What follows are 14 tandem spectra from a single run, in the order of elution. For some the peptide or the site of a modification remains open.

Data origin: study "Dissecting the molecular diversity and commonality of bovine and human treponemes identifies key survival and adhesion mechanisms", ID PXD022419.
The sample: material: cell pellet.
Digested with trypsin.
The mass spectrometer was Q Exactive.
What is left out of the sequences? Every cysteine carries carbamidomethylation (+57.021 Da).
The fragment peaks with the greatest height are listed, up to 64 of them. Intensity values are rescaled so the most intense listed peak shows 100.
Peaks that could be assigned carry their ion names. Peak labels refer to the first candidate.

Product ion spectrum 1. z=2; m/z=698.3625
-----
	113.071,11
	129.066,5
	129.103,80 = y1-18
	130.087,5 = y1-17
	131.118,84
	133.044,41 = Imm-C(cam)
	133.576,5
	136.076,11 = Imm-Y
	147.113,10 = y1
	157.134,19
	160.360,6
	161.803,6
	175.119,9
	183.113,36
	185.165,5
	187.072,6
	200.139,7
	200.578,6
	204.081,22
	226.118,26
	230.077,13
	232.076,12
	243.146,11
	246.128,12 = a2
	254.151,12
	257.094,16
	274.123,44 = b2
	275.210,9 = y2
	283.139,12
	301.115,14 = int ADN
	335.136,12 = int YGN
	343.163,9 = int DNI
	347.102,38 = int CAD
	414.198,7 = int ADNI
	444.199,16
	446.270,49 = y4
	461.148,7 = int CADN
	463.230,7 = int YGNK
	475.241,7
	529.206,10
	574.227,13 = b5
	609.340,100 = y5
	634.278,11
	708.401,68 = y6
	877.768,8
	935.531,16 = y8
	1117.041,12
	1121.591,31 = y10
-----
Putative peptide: ICADNIVYGNKK selected as M+1
Conf.: very high, 99%
Next best: none
Share of listed intensity explained: 60%

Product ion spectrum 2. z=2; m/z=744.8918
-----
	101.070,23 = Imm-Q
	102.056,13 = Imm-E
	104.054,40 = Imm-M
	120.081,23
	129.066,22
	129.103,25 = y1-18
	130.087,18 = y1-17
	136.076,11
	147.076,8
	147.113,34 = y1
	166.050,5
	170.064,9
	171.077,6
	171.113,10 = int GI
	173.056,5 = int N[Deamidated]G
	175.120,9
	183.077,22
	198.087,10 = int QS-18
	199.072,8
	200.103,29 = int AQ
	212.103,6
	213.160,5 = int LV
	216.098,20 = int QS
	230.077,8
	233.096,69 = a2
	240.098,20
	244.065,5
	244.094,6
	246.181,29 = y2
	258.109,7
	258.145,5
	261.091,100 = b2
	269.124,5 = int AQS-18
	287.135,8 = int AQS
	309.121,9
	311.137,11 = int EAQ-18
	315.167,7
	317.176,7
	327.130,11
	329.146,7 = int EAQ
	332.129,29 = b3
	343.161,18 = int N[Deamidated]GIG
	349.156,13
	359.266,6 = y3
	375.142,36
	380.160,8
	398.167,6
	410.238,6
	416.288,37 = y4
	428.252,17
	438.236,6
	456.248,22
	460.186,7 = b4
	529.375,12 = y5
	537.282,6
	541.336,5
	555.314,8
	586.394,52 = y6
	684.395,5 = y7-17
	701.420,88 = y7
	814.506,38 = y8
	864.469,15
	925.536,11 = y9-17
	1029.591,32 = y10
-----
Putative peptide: MEAQSQIN[Deamidated]GIGLVK
Conf.: very high, 99%
Next best: none
Precursor mass error: +2.5 ppm | Share of listed intensity explained: 69%

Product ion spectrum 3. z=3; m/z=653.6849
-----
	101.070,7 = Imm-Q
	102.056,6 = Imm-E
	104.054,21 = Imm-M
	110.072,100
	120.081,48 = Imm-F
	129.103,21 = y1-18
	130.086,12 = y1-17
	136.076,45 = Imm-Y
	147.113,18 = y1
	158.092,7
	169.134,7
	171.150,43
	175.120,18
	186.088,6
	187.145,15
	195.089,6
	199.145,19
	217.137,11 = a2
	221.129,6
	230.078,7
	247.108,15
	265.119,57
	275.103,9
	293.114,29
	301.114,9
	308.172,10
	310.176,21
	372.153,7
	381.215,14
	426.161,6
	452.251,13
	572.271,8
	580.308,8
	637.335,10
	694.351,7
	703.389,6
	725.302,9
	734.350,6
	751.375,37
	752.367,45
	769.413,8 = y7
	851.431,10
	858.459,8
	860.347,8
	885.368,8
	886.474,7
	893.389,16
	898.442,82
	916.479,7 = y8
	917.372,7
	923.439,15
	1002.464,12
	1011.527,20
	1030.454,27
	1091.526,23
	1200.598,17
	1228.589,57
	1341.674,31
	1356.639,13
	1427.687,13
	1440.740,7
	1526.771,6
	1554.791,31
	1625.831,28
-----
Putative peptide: IMLKDEQLAFSYTGITK selected as M+1
Conf.: low, 55%
Next best: none

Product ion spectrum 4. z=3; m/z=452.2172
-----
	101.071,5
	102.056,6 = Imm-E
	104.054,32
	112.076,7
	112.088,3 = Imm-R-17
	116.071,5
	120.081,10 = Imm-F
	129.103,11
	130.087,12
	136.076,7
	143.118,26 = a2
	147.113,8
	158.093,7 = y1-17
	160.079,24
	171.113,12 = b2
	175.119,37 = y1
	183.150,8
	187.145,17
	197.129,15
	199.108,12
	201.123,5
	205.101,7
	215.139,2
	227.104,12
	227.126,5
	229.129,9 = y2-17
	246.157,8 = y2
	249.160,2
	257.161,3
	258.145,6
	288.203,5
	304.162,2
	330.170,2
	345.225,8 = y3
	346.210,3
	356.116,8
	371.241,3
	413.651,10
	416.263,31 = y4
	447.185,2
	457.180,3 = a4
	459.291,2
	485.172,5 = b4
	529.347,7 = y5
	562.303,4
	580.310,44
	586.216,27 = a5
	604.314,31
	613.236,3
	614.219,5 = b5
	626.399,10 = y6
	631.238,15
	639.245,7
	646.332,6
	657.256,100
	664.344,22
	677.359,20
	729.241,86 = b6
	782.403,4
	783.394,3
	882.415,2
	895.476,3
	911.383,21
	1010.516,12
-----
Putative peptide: GLEFEDPIAVAR with a calcium ion in place of two protons (+37.947 Da) (unlocalised)
Conf.: high, 90%
Next best: none

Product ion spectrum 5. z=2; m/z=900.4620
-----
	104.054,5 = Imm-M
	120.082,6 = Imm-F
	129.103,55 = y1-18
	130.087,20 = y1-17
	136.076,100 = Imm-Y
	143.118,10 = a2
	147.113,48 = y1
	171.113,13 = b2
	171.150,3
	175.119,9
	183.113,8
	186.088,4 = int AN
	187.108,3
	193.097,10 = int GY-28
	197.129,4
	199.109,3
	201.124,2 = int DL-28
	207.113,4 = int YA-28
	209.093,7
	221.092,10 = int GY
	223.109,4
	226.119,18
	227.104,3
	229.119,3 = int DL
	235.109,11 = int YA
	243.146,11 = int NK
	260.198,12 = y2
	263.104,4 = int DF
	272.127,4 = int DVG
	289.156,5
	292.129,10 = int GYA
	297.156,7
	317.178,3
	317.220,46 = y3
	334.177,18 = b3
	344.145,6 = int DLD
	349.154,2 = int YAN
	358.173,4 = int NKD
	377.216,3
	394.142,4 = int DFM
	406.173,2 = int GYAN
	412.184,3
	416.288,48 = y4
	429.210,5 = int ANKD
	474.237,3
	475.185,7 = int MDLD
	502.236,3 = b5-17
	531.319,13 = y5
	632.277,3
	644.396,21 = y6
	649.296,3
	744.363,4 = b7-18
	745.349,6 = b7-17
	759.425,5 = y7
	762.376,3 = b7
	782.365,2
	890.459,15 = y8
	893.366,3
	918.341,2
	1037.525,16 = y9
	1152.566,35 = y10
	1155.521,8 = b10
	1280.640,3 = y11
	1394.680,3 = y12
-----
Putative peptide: IGYANKDFMDLDVGLK selected as M+1
Conf.: very high, 99%
Next best: none
Share of listed intensity explained: 86%

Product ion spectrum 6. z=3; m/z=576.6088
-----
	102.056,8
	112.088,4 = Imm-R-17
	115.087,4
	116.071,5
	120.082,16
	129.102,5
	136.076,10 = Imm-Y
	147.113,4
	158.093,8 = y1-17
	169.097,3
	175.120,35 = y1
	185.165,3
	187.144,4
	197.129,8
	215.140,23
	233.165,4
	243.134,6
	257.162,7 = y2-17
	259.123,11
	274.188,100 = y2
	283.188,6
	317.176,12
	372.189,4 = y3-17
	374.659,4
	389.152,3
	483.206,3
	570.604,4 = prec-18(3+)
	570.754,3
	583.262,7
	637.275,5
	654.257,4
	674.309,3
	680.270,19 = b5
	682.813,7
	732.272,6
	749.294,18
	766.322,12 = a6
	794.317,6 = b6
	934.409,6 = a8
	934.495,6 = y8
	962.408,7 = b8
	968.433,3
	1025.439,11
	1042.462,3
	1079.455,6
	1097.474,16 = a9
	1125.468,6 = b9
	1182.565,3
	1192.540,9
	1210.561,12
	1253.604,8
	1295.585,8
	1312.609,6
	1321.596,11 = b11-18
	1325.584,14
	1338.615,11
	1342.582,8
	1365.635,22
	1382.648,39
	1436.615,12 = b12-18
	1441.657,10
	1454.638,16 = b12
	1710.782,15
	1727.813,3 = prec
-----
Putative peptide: ELVWNNPAYLTDVR plus a calcium ion in place of two protons (+37.947 Da), site not determined
Conf.: low, 40%
Next best: none

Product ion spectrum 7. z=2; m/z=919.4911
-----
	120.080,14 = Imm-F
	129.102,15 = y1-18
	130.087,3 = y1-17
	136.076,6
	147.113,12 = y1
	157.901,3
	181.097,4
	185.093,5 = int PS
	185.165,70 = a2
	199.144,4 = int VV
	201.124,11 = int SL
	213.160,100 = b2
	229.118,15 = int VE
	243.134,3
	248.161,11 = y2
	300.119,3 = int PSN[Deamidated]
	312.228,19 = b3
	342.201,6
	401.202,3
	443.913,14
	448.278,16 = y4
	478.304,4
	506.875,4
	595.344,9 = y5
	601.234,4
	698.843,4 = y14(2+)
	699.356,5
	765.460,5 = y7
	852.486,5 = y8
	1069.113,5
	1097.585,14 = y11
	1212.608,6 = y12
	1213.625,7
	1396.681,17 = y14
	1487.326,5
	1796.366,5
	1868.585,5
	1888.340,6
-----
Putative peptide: LVVEPSN[Deamidated]GSTSGLFSLTK selected as M+1
Conf.: high, 90%
Next best: none
Share of listed intensity explained: 80%

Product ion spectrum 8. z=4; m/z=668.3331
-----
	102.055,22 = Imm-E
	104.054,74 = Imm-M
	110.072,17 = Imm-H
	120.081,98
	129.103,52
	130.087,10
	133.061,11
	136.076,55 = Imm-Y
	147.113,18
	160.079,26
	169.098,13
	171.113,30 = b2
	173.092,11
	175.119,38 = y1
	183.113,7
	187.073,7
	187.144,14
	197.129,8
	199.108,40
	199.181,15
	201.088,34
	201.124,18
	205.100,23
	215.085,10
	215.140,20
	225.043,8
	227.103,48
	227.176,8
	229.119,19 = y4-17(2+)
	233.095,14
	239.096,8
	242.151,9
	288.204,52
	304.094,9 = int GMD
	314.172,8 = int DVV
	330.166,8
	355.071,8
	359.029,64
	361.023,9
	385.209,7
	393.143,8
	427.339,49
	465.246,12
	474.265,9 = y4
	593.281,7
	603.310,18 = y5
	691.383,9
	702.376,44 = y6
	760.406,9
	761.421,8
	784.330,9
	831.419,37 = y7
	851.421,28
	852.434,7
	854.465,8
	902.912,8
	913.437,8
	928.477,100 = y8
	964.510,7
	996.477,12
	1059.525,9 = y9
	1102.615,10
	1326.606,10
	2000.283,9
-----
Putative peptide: LGMDVVLAHPEGYEVMPEVEEVAR selected as M+1
Conf.: high, 90%
Next best: none
Share of listed intensity explained: 35%

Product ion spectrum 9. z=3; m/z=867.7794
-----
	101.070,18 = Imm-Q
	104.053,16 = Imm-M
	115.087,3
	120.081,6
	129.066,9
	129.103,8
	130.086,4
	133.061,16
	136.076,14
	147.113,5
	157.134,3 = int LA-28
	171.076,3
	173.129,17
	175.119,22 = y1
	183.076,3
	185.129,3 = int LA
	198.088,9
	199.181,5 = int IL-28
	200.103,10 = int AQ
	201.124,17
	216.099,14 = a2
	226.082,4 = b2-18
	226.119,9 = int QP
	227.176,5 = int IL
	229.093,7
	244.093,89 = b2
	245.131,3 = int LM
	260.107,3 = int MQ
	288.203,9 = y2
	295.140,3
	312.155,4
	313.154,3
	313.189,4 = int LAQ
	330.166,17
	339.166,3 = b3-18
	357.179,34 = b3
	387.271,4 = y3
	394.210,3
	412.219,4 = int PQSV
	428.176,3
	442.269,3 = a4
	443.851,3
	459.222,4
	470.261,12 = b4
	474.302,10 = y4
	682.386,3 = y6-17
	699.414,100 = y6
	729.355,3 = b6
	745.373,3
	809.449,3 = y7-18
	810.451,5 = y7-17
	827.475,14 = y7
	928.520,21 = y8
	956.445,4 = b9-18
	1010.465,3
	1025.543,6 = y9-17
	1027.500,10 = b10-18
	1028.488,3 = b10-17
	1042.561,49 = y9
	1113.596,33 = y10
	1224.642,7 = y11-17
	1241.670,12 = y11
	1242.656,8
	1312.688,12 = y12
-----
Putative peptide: N[Deamidated]QILMQSGTAMLAQANTQPQSVIR
Conf.: high, 95%
Next best: NQ[Deamidated]ILMQSGTAMLAQANTQPQSVIR [very low, 5%]
The doubt is over which residue is modified.
Precursor mass error: +4.3 ppm | Share of listed intensity explained: 76%

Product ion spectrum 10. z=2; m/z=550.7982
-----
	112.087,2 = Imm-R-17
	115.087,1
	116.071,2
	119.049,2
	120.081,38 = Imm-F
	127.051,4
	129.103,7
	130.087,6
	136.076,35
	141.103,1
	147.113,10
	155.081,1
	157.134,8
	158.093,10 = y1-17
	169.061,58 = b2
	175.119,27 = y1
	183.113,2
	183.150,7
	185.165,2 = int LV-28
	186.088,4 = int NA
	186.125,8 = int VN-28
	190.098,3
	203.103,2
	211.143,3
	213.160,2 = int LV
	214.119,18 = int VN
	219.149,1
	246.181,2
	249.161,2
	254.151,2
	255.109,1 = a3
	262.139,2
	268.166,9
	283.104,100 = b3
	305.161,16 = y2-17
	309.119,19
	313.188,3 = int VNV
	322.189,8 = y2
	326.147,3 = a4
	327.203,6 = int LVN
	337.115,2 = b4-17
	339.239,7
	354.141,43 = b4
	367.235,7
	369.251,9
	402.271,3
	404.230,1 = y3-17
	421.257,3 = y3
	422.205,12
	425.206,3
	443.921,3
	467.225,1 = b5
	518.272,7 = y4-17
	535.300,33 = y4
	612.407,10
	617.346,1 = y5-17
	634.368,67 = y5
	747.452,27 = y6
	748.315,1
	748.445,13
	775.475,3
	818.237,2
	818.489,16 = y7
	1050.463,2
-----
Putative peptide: AN[Ammonia-loss]NALVNVFR
Conf.: low, 55%
Next best: ANN[Ammonia-loss]ALVNVFR [very low, 20%]
The doubt is over which residue is modified.

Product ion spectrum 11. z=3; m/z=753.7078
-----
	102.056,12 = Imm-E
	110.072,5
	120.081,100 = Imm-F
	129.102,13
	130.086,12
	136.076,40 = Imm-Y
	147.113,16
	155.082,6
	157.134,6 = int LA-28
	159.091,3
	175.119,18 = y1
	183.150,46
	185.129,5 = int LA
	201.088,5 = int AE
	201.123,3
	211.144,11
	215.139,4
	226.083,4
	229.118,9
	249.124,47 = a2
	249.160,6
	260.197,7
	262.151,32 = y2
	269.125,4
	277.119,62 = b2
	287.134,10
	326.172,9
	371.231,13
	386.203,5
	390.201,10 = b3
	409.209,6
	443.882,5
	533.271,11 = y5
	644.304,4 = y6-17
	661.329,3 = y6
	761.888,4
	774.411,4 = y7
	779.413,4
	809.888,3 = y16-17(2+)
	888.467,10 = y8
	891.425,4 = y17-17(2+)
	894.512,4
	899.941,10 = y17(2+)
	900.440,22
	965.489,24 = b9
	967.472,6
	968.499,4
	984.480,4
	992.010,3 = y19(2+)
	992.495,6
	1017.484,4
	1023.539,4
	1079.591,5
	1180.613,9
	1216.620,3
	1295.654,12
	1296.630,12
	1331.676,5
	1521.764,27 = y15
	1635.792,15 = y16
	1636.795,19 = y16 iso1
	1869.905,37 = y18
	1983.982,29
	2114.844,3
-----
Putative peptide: FELAYNGVAIAAENLQAAESR plus a sodium ion in place of a proton (+21.982 Da), site not determined
Conf.: high, 90%
Next best: none

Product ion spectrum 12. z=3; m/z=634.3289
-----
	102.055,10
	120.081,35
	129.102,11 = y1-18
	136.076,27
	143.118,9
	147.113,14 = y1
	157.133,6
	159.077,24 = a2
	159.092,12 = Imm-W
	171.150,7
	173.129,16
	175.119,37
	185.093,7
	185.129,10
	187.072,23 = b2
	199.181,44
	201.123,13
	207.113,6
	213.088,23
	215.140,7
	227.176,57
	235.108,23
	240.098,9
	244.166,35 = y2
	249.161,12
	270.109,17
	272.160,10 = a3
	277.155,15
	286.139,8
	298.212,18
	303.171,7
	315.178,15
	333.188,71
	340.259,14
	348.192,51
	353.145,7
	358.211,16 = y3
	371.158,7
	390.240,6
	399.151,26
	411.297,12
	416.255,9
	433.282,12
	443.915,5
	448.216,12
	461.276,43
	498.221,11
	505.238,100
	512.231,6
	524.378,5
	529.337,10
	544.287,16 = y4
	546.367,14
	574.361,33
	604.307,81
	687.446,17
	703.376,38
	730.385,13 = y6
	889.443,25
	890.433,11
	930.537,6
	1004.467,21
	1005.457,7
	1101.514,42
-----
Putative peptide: DALTGILN[Deamidated]GVDTSVWNPK
Conf.: moderate, 65%
Next best: none

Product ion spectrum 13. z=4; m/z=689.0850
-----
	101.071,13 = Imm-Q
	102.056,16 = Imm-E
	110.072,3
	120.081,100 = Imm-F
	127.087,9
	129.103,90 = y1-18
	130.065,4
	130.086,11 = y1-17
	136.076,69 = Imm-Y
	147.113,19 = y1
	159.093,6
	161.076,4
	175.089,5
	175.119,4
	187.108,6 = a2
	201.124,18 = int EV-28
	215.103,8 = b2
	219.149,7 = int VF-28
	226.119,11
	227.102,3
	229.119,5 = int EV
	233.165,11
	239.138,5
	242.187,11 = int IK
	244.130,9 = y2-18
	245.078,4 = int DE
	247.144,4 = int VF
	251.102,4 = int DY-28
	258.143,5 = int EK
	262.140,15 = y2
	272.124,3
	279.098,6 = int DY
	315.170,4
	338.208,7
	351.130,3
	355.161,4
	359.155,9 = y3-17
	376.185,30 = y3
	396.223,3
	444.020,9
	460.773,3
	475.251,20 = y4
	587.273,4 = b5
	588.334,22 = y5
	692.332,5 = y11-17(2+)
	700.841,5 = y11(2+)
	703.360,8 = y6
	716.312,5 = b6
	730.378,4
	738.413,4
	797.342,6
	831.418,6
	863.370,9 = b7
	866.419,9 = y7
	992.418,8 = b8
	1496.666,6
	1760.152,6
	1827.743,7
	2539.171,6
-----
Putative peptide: VDEKDEFEVFIKDYQYDIVNDK selected as M+2
Conf.: very high, 99%
Next best: none
Share of listed intensity explained: 79%

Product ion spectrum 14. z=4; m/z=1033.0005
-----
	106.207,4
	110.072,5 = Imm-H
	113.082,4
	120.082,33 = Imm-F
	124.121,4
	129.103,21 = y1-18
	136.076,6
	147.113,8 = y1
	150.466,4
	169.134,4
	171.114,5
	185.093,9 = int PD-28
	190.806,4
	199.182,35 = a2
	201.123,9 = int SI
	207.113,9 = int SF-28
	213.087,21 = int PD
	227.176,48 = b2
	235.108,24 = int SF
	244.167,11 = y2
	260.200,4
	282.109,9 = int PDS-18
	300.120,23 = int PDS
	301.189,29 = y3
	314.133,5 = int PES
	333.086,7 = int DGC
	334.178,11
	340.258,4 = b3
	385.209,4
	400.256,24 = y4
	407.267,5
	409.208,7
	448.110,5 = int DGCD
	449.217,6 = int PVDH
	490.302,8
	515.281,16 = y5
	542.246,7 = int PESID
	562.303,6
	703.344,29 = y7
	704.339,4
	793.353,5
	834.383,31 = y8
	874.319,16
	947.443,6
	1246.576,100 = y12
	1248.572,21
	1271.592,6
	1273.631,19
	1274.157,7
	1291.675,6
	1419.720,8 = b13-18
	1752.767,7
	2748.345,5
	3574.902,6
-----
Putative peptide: IILPVDHICAASFAADAKPESIDGCDIPDSLMGMDVGPK selected as M+3
Conf.: high, 90%
Next best: none
Share of listed intensity explained: 74%